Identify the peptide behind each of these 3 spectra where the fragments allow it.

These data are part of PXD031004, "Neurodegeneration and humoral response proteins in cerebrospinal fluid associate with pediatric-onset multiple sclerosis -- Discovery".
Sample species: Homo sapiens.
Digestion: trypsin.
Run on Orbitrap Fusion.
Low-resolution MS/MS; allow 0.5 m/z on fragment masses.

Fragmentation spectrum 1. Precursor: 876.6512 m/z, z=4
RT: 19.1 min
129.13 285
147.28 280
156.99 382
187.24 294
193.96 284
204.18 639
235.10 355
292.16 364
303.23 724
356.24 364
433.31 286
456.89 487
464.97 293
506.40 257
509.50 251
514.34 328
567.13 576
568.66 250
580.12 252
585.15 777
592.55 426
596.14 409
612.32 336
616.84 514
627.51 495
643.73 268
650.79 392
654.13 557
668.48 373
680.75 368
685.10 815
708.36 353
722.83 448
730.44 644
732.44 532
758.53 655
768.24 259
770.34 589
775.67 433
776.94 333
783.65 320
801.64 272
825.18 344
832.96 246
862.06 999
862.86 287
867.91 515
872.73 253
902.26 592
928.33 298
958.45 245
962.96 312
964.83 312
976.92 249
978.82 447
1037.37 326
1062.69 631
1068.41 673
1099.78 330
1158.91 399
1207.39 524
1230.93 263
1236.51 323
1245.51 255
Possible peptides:
#1 SSQGGSLPSEEKGHPQEESEESNVSM[Oxidation]ASLGEKR - 80%
Identified fragments:
- y2, 303.23
- y11, 1207.39
- y14++, 776.94
- y19+++, 708.36
- y21++, 1158.91
- b19++, 976.92
- y1-H2O or b2-H2O, 156.99

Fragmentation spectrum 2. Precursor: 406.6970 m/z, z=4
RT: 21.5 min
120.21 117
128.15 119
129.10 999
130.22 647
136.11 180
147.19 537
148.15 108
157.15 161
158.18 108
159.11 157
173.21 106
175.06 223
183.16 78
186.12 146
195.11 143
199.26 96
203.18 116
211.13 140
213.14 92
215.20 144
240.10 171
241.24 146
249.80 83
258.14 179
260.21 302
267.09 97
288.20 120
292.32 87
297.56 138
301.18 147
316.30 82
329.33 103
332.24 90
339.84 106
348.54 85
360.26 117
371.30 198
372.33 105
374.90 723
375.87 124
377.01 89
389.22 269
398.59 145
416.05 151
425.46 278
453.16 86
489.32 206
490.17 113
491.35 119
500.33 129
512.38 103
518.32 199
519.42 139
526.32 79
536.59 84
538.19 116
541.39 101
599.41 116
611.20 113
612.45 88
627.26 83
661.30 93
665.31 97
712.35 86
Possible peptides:
#1 QEGGWWRGDYGGKK - 90%
Precursor error: -0.1 ppm
Share of listed intensity explained: 24%
From protein: 1-phosphatidylinositol 4,5-bisphosphate phosphodiesterase gamma-1 (PLCG1, P19174)
Identified fragments:
- y1, 147.19
- y3, 332.24
- y4, 389.22
- b2, 258.14
- y1-H2O, 129.10
- b2-H2O, 240.10
- imm Y, 136.11
- imm W, 159.11

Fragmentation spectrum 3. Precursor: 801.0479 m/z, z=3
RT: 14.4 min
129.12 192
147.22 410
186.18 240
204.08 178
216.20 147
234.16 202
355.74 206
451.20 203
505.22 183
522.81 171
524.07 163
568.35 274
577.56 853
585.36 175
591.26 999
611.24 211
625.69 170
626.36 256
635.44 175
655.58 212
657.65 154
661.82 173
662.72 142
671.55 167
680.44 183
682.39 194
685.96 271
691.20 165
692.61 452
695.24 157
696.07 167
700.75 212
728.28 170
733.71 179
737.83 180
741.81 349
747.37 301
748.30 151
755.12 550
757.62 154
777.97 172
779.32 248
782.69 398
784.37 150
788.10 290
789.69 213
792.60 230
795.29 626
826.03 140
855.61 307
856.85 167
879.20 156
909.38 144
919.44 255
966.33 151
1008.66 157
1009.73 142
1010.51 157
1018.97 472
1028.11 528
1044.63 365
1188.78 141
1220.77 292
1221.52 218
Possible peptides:
#1 RKANDESNEHSDVIDSQELSK - 99%
Precursor error: +2.7 ppm
Share of listed intensity explained: 32%
From protein: Osteopontin (SPP1, P10451)
Identified fragments:
- y1, 147.22
- y2, 234.16
- y11, 1220.77
- y11++, 611.24
- y16++, 909.38
- b5, 585.36
- b9, 1044.63
- b9++, 522.81
- b10++, 591.26
- b12++, 692.61
- b13++, 741.81
- b18++, 1028.11
- b14-H2O++, 789.69
- p-H2O+++, 795.29